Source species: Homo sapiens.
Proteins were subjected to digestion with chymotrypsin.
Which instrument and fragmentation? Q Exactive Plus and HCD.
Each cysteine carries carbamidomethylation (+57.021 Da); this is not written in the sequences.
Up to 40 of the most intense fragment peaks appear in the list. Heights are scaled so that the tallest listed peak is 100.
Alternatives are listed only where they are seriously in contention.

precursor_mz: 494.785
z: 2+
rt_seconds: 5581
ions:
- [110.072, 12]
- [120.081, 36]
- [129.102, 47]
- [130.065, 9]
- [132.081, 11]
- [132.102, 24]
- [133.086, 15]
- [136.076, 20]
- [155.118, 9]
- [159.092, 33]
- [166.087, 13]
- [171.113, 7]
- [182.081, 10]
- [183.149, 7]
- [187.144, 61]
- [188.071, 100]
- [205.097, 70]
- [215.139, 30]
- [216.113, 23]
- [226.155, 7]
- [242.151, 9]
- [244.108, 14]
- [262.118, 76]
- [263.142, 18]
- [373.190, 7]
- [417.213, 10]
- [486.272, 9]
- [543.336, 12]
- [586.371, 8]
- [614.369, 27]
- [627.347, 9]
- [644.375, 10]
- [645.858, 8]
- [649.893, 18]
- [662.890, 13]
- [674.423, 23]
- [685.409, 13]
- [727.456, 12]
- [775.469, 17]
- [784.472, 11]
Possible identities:
1) KIMVAALGW	0.95
Modifications: none
Elemental formula: C47H77N11O10S
Share of listed intensity explained: 33%
Measured neutral mass: 987.555 Da
Fragment ions:
m/z 205.097: y1
m/z 262.118: y2
m/z 543.336: b5
m/z 614.369: b6
m/z 727.456: b7
m/z 784.472: b8
m/z 244.108: y2-H2O
m/z 586.371: a6
m/z 486.272: p-NH3^2+
m/z 242.151: int VAA
m/z 373.190: int MVAA
m/z 159.092: immonium W